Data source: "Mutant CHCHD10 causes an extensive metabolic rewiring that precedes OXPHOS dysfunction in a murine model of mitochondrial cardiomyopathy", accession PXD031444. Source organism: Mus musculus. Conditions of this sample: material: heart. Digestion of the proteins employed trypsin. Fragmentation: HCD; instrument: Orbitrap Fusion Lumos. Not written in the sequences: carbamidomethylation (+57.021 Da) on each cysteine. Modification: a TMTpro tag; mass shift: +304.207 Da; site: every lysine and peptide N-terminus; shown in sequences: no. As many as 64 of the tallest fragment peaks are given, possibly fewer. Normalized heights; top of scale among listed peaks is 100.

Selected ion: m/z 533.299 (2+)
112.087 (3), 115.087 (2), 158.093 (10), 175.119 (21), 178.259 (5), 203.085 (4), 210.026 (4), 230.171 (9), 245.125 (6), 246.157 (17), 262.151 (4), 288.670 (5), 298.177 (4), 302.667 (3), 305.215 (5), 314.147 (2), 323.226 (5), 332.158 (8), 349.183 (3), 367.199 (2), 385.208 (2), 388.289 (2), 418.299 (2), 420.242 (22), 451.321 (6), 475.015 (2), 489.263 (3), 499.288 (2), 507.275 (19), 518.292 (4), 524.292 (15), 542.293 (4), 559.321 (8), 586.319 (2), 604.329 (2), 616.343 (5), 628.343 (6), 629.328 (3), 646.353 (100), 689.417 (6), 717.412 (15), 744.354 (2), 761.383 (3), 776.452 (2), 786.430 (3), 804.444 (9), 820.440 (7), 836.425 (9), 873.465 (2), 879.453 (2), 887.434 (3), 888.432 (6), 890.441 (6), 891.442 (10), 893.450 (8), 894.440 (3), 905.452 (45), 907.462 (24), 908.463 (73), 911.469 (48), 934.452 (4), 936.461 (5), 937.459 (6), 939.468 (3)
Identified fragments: {"y1": 175.119, "y2": 262.151, "y3": 349.183, "y5": 559.321, "y6": 646.353, "b1": 420.242, "b2": 507.275, "b3": 604.329, "b4": 717.412, "b5": 804.444, "y1-NH3": 158.093, "y2-NH3": 245.125, "y3-NH3": 332.158, "y5-NH3": 542.293, "y6-H2O": 628.343, "y6-NH3": 629.328, "b2-H2O": 489.263, "b3-H2O": 586.319, "b5-H2O": 786.430, "b6-H2O": 873.465, "a4": 689.417, "a5": 776.452, "precursor-H2O(2+)": 524.292, "internal SPL": 298.177, "internal SPLS": 385.208, "imm(R-NH3)": 112.087, "intact tag": 305.215}
Assignment: DSPLSSR, probability 0.99
Chemical formula: C38[13C]7H77N11[15N]2O16; Explained intensity: 45%; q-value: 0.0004; Protein's organism: Mus musculus; Precursor neutral mass: 1064.583 Da; Order not fixed by the main ion series: none